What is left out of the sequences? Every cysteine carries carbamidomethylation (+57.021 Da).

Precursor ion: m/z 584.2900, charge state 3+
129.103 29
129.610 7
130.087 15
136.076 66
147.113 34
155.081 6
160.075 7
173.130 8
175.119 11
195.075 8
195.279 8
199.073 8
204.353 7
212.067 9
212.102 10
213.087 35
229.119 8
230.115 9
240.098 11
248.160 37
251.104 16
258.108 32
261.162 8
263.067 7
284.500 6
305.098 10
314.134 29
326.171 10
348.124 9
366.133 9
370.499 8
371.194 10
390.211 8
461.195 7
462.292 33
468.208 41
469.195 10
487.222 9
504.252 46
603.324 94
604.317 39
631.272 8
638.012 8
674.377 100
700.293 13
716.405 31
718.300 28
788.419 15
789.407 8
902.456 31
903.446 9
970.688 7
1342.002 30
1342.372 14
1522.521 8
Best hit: QEIDYSLNNPDTLTK (very high, 99%)
Modifications: none
Precursor mass error: +3.5 ppm
Share of listed intensity explained: 57%
Bond coverage: 8 of 14
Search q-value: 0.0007
Precursor neutral mass: 1749.848 Da
Order not fixed by the main ion series: Q1-E2, D4-L7, P10-D11, T12-L13
Fragment ions:
| m/z | ion |
|---|---|
| 129.103 | y1-H2O |
| 130.087 | y1-NH3 |
| 136.076 | Y immonium |
| 147.113 | y1 |
| 212.102 | int. NP |
| 213.087 | int. PD |
| 229.119 | int. ID |
| 230.115 | a2 |
| 240.098 | b2-H2O |
| 248.160 | y2 |
| 251.104 | int. YS |
| 258.108 | b2 |
| 314.134 | int. PDT |
| 366.133 | int. DYS |
| 371.194 | b3 |
| 462.292 | y4 |
| 468.208 | b4-H2O |
| 469.195 | b4-NH3 |
| 631.272 | b5-H2O |
| 674.377 | y6 |
| 718.300 | b6-H2O |
| 788.419 | y7 |
| 902.456 | y8 |

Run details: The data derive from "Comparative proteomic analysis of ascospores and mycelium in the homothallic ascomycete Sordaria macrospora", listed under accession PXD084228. The origin of the sample is Sordaria macrospora. The sample: genotype: wild type; medium: SWG medium. Protease for the digest: trypsin. How were the spectra acquired? On Q Exactive HF, using HCD.